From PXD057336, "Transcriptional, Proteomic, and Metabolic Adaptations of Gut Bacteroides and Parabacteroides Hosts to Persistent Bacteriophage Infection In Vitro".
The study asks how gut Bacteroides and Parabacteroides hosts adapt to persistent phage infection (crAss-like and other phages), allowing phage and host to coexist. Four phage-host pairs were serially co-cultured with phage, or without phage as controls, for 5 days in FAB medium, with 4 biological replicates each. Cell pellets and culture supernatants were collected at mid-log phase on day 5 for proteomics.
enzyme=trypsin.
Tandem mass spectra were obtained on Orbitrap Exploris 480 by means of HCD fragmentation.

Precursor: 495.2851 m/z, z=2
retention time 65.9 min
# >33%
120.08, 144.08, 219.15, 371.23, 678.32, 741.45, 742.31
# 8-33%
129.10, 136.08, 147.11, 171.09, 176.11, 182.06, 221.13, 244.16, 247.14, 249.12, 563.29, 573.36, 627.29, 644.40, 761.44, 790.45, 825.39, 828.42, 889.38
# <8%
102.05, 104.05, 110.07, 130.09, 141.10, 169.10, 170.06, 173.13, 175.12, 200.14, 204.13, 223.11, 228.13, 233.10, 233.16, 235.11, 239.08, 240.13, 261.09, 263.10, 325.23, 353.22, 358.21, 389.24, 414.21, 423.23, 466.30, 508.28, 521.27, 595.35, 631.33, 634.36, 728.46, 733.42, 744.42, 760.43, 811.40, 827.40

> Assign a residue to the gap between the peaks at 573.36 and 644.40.
That is a gap of 71.04, so it matches alanine (A) (residue mass 71.04).

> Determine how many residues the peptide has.
It contains 9 residues.

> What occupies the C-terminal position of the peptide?
The residue is lysine (K).

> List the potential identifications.
FTPAAILEK
P(correct): 0.99

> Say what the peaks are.
102.05 = immonium E, 120.08 = immonium F, 129.10 = y1-H2O, 130.09 = y1-NH3, 147.11 = y1, 221.13 = a2, 240.13 = int PAA, 249.12 = b2, 353.22 = int PAAI, 371.23 = y7++, 389.24 = y3, 466.30 = int PAAIL, 573.36 = y5, 595.35 = int PAAILE, 644.40 = y6, 741.45 = y7

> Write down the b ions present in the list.
b2.

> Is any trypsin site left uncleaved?
No missed cleavages.

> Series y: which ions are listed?
y1, y3, y5, y6 and y7.